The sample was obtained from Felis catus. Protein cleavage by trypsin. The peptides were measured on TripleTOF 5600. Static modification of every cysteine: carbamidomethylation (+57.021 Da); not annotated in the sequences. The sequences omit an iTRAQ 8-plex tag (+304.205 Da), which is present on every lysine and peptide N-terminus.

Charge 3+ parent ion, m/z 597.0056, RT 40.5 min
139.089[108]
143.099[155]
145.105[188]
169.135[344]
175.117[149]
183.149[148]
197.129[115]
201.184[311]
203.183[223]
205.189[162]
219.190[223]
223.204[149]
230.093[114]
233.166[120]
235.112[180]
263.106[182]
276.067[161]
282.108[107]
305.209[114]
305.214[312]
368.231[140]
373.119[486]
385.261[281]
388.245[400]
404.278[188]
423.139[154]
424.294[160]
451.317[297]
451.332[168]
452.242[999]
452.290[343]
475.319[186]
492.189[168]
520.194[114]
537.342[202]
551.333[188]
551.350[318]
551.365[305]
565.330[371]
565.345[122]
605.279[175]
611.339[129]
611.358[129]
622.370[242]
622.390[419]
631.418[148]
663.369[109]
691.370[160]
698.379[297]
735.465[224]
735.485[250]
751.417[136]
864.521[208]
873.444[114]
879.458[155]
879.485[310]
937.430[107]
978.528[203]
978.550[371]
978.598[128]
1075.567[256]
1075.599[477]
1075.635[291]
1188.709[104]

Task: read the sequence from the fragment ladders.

With a charge of 3+, the precursor at m/z 597.0056 amounts to 1787.995 Da as a neutral molecule.

y ions, from the C-terminus, starting at water plus a proton (19.018):
y1 451.317: +432.299 = K(+304.21)
y2 611.358: +160.041 = C(+57.02)
y3 698.379: +87.021 = S
Between the last y ion and the whole peptide (MH+): 1090.62 = a stretch of undetermined residues

Stepping through the b ions from the N-terminus, beginning from a proton (1.007):
b1 452.290: +451.283 = F with the terminal +304.21
b2 551.350: +99.060 = V
b3 622.390: +71.040 = A
b4 735.465: +113.075 = L/I
b5 864.521: +129.056 = E
b6 978.550: +114.029 = N

Across the two ladders, b 978.550 to the complement of y 698.379: 113.08 = L/I

So the match is FVALENISCK, and its mass works out to 1788.007 Da. The ladders do not distinguish L from I.

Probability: 0.99
Fragment matches: b3 622.390; b6 978.550; b1 452.290; b2 551.350; intact tag 305.214; y3 698.379; y1 451.317; b4 735.465; b5 864.521; a1 424.294; y2 611.358